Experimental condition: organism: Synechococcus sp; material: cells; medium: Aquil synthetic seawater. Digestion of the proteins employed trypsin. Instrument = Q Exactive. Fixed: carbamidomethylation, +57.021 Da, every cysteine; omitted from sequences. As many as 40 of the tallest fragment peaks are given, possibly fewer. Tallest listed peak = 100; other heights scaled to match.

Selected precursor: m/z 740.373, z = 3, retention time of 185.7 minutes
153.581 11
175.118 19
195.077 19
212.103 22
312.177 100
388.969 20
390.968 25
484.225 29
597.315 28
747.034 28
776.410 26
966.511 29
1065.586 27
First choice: NPAGDDVALTAEVQQLLGDHR
Match probability: 90%
Modifications: none
Elemental formula: C93H151N29O34
Theoretical neutral mass: 2218.0978 Da
Intensity explained: 71%
Backbone bonds with an ion: 7 of 20
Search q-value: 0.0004
Measured neutral mass: 2218.097 Da
Assignments:
153.581 11 ?
175.118 19 y1
195.077 19 b2-NH3
212.103 22 b2
312.177 100 y2
388.969 20 ?
390.968 25 ?
484.225 29 y4
597.315 28 y5
747.034 28 ?
776.410 26 ?
966.511 29 y8
1065.586 27 y9